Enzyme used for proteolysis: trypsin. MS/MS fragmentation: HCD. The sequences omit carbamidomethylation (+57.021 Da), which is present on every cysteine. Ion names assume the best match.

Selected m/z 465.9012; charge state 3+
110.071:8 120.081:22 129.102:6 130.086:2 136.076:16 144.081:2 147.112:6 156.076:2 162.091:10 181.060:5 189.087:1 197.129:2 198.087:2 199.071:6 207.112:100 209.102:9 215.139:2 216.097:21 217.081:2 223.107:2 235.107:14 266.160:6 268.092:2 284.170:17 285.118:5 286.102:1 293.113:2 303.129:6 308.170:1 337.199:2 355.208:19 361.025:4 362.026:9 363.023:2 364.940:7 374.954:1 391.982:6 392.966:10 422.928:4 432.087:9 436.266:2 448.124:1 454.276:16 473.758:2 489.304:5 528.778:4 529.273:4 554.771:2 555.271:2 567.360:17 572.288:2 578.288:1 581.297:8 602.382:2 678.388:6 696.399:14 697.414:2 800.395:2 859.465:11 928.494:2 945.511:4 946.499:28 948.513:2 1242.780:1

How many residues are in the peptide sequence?
It has 12 residues.

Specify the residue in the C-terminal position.
Lysine, written K.

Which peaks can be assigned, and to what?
{"147.112": "y1 +K", "284.170": "y2 +H", "355.208": "y3 +A", "454.276": "y4 +V", "567.360": "y5 +L", "696.399": "y6 +Q(deam)", "859.465": "y7 +Y", "946.499": "y8 +S", "581.297": "y10^2 +SQ", "235.107": "b2 +SF", "129.102": "y1-18", "130.086": "y1-17", "266.160": "y2-18", "337.199": "y3-18", "436.266": "y4-18", "928.494": "y8-18", "528.778": "y9-18^2", "529.273": "y9-17^2", "572.288": "y10-18^2", "207.112": "a2", "198.087": "internal-SQ-18", "209.102": "internal-AH", "216.097": "internal-SQ", "285.118": "internal-SQS-18", "293.113": "internal-YQ(deam)", "303.129": "internal-SQS", "308.170": "internal-VAH", "110.071": "Imm-H", "120.081": "Imm-F", "136.076": "Imm-Y"}

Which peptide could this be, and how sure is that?
SFSQSYQ(deam)LVAHK
Probability: 99%

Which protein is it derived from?
Zinc finger protein 544 (ZNF544, Q6NX49), residues 584 to 595.

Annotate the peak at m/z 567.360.
At m/z 567.360 the ion is y5, which denotes the last 5 residues (LVAHK), charge 1+.